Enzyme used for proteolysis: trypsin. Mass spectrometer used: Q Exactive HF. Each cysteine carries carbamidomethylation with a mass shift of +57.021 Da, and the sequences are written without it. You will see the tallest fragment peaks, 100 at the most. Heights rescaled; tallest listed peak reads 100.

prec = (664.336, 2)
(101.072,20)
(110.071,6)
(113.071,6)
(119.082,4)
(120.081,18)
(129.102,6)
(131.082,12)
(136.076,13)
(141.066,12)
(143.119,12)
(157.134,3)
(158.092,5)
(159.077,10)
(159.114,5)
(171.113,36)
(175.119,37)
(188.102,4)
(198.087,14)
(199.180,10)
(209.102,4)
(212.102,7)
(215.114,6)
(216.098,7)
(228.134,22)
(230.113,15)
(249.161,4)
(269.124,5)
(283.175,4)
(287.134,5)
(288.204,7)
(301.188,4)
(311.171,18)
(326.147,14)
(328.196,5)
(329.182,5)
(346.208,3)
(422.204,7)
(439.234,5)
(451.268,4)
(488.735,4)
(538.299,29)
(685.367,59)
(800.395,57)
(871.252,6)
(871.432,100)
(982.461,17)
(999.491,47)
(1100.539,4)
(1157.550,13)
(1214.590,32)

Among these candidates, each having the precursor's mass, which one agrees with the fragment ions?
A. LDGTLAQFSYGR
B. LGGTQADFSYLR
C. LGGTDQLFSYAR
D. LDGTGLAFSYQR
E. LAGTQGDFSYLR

The peptide is LGGTQADFSYLR (B). The b and y ion matches total 2 for A, 14 for B, 8 for C, 2 for D and 7 for E.

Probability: 99%
Peak assignments: y7 871.43, y5 685.37, y6 800.40, y8 999.49, y1 175.12, b2 171.11, y11 1214.59, y4 538.30, b3 228.13, imm Q 101.07, imm F 120.08, b4-H2O 311.17, y8-NH3 982.46, TQ internal 230.11, GGT-H2O internal 198.09, y10 1157.55, imm Y 136.08, a2 143.12, GT-CO internal 131.08, GT-H2O internal 141.07, GT internal 159.08, y2 288.20, TQ-H2O internal 212.10, GGT internal 216.10, GTQ internal 287.13, b4 329.18, y1-NH3 158.09, b5-H2O 439.23, GTQ-H2O internal 269.12, y3 451.27, y9 1100.54, a4 301.19